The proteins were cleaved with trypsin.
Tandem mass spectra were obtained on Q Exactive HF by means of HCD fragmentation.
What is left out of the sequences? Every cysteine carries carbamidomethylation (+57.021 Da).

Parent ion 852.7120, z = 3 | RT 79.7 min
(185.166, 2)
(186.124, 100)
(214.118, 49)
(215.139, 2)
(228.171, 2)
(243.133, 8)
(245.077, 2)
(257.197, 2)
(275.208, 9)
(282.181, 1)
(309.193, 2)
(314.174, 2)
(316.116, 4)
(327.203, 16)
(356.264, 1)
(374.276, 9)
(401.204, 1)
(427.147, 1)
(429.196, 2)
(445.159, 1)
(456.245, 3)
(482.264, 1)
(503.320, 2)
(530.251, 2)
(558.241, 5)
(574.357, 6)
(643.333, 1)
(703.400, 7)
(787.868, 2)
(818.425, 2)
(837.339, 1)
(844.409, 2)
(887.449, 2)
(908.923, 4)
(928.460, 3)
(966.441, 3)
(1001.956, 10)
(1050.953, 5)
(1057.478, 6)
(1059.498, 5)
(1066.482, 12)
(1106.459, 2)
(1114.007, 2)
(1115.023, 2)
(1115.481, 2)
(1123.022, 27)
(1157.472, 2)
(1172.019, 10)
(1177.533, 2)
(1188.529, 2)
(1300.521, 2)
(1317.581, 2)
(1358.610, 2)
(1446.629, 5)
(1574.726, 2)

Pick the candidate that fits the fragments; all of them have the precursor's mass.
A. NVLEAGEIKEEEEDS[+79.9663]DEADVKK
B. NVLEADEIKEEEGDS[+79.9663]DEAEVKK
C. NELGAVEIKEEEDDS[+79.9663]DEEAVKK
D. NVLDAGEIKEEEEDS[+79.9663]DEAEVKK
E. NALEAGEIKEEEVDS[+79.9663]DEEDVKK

B
Matching b and y ions: 8 for A, 12 for B, 5 for C, 10 for D and 2 for E.

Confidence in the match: firm, 99%
Ion assignments: a2 at 186.124 | b2 at 214.118 | internal LE-CO at 215.139 | internal VK at 228.171 | internal LE at 243.133 | internal DE at 245.077 | y2-H2O at 257.197 | y2 at 275.208 | b3-H2O at 309.193 | internal LEA at 314.174 | internal EAD at 316.116 | b3 at 327.203 | y3-H2O at 356.264 | y3 at 374.276 | y7-NH3^2 at 401.204 | internal LEAD at 429.196 | internal EADE at 445.159 | b4 at 456.245 | y4 at 503.320 | y10-H3PO4^2 at 530.251 | y5 at 574.357 | y6 at 703.400 | y14-H3PO4^2 at 787.868 | y7 at 818.425 | y15-H3PO4^2 at 844.409 | y8-H3PO4 at 887.449 | y16-H3PO4^2 at 908.923 | y17-H3PO4^2 at 966.441 | y18-H3PO4^2 at 1001.956 | y18^2 at 1050.953 | y10-H3PO4 at 1059.498 | y19-H3PO4^2 at 1066.482 | y19-H2O^2 at 1106.459 | y20-H3PO4^2 at 1123.022 | y10 at 1157.472 | y20^2 at 1172.019 | y11-H3PO4 at 1188.529 | y12-H3PO4 at 1317.581 | y13-H3PO4 at 1446.629 | y14-H3PO4 at 1574.726